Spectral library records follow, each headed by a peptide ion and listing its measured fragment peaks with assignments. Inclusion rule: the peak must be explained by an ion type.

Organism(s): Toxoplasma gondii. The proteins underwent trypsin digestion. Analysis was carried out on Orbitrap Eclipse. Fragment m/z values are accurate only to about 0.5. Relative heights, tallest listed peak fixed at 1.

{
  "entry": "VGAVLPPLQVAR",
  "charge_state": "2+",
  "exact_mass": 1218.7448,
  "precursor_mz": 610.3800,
  "peaks": [[86.1, 0.282, "imm. L/I"], [129.1, 0.071, "a2"], [175.1, 0.087, "y1"], [228.2, 0.253, "b3"], [299.2, 0.193, "a4"], [327.3, 0.164, "b4 or y3-H2O"], [345.3, 0.082, "y3"], [390.8, 0.373, "y7²⁺"], [412.3, 0.090, "a5"], [683.5, 0.102, "y6"], [763.5, 0.072, "y7-NH3"], [780.6, 1.000, "y7"], [781.6, 0.280, "y7 iso1"], [893.6, 0.281, "y8"], [894.7, 0.078, "y8 iso1"], [992.7, 0.059, "y9"]]
}
Probability correct: 99%

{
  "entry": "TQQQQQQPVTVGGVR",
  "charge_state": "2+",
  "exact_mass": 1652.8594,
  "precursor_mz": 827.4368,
  "peaks": [[175.1, 0.085, "y1"], [230.1, 0.167, "b2"], [257.1, 0.200, "y2-NH3"], [331.3, 0.047, "y3"], [341.2, 0.057, "b3-NH3"], [358.2, 0.103, "b3"], [388.3, 0.280, "y4"], [469.2, 0.059, "b4-NH3"], [486.3, 0.092, "b4"], [487.4, 0.135, "y5"], [588.4, 0.238, "y6"], [589.4, 0.085, "y6 iso1"], [597.3, 0.066, "b5-NH3"], [614.5, 0.081, "b5"], [687.5, 0.048, "y7"], [704.2, 0.191, "y13-H2O²⁺"], [725.4, 0.054, "b6-NH3"], [742.4, 0.103, "b6"], [784.6, 1.000, "y8"], [785.6, 0.324, "y8 iso1"], [818.3, 0.110, "prec-H2O²⁺"], [870.5, 0.047, "b7"], [895.6, 0.082, "y9-NH3"], [912.6, 0.281, "y9"], [913.6, 0.131, "y9 iso1"], [1023.6, 0.091, "y10-NH3"], [1040.7, 0.301, "y10"], [1041.7, 0.105, "y10 iso1"], [1151.8, 0.089, "y11-NH3"], [1168.7, 0.259, "y11"], [1169.8, 0.130, "y11 iso1"], [1279.9, 0.058, "y12-NH3"], [1296.8, 0.197, "y12"], [1297.9, 0.089, "y12 iso1"], [1407.8, 0.045, "y13-NH3"], [1424.9, 0.073, "y13"], [1426.0, 0.064, "y13 iso1"]]
}
Probability correct: 99%

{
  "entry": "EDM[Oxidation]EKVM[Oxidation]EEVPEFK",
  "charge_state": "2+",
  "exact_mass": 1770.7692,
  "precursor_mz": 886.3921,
  "peaks": [[129.0, 0.373, "y1-H2O"], [227.1, 0.211, "b2-H2O"], [294.3, 0.305, "y2"], [374.2, 0.270, "b3-H2O"], [392.2, 0.249, "b3"], [423.3, 0.198, "y3"], [520.3, 1.000, "y4"], [619.4, 0.165, "y5"], [730.5, 0.194, "b6-H2O or y6-H2O"], [748.5, 0.198, "y6 or b6"], [1123.6, 0.182, "y9"], [1252.5, 0.216, "b10"], [1332.6, 0.161, "b11-NH3"]]
}
Probability correct: 99%